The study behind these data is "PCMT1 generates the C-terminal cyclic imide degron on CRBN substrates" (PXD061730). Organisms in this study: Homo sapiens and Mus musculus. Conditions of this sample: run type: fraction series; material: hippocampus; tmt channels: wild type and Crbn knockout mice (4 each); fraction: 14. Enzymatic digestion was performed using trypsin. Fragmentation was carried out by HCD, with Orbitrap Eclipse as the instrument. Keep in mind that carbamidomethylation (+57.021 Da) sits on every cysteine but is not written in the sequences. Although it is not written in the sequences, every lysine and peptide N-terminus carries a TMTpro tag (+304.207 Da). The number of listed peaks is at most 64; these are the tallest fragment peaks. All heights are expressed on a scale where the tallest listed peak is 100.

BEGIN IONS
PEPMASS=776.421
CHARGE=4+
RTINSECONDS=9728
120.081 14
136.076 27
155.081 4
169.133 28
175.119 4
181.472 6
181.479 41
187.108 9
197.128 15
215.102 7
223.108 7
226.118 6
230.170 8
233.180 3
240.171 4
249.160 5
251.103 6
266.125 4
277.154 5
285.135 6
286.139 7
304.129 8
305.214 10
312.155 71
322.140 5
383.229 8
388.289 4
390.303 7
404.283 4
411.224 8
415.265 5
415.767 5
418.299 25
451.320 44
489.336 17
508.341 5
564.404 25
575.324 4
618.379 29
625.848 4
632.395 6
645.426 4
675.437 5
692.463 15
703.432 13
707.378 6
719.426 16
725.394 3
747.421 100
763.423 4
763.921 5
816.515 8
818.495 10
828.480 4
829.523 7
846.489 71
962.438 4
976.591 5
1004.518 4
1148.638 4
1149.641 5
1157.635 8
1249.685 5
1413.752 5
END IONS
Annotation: {"120.081": "imm. F", "136.076": "imm. Y", "169.133": "internal VP-CO", "187.108": "internal VD-CO", "197.128": "internal VP", "215.102": "internal VD", "223.108": "internal SY-CO", "249.160": "internal YL-CO", "251.103": "internal SY", "266.125": "internal HQ", "277.154": "internal YL", "285.135": "internal FH", "286.139": "internal DVA", "304.129": "internal ASY-H2O", "305.214": "cleaved tag", "312.155": "internal PVD", "322.140": "internal ASY", "390.303": "a1", "411.224": "internal VPVD", "415.265": "y4 2+", "415.767": "y4 2+ iso1", "418.299": "b1", "451.320": "y1", "489.336": "b2", "564.404": "y2", "618.379": "b3", "675.437": "y3-NH3", "692.463": "y3", "719.426": "a4", "747.421": "b4", "763.423": "y10 2+", "763.921": "y10 2+ iso1", "818.495": "a5", "828.480": "b5-H2O", "829.523": "y4", "846.489": "b5", "976.591": "y5", "1148.638": "y7", "1149.641": "y7 iso1", "1157.635": "b8", "1249.685": "y8"}
Possible identities: {"LAEEVPVDVASYLYTGDFHQLK": "99%"}
Modifications: only the fixed ones | Matched intensity: 81% | Cleavages seen: 14 of 21 | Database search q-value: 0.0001 | Protein match: Metabotropic glycine receptor (Gpr158, Q8C419) | Neutral mass: 3101.655 Da | Residues whose order the peaks leave open: P6-D8, V9-Y12, L13-Y14, G16-D17